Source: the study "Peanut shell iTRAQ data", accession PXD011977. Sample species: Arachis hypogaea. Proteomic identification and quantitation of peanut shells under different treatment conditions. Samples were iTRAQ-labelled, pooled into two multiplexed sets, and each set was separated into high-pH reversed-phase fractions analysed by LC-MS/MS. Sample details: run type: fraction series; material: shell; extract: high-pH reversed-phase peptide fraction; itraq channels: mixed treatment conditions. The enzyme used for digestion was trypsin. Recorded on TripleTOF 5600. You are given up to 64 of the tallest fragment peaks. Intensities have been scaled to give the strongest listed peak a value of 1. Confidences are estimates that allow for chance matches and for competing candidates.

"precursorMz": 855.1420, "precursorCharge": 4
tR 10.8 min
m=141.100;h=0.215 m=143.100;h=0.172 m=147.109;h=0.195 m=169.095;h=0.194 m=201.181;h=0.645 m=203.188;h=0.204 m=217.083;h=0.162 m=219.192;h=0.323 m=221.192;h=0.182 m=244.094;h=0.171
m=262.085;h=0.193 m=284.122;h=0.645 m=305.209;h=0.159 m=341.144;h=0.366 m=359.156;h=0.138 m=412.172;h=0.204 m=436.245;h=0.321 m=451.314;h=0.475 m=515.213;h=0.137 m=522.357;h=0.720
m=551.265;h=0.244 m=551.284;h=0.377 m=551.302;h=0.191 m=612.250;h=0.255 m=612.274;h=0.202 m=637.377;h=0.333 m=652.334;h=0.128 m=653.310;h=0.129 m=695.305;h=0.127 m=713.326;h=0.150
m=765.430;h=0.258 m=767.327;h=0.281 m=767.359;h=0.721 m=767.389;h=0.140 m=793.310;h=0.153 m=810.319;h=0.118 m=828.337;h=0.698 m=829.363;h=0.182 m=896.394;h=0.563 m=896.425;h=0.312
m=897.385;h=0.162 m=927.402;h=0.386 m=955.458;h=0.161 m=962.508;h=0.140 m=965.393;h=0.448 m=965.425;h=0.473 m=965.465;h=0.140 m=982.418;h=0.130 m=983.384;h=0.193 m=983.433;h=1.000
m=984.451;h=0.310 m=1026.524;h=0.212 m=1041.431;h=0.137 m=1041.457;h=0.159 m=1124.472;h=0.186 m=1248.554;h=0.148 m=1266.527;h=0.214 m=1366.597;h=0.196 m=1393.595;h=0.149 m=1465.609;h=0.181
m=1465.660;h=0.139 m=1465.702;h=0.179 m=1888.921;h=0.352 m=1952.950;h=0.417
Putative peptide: [iTRAQ8plex]-MDTDESPADGAAPPTSNDTDVNM[Oxidation]QDAK[iTRAQ8plex]
Certainty: secure
Other candidates: none in contention
Modified residues: an iTRAQ 8-plex tag on the N-terminus, oxidation on M23 and an iTRAQ 8-plex tag on K27; Mass error: -1.6 ppm; Bond coverage: 13 of 26; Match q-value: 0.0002; Neutral mass: 3416.539 Da; Stretches of unproven order: P7-D9, G10-A12, P13-V21, N22-M23
Ions assigned:
- 451.314: y1
- 522.357: y2
- 637.377: y3
- 765.430: y4
- 1026.524: y6
- 1952.950: y15
- 436.245: b1
- 551.284: b2
- 652.334: b3
- 767.359: b4
- 896.394: b5
- 983.433: b6
- 1266.527: b9
- 1465.660: b12
- 1888.921: y15-64
- 965.425: b6-18
- 1248.554: b9-18
- 244.094: int ADG
- 341.144: int PADG
- 515.213: int PTSND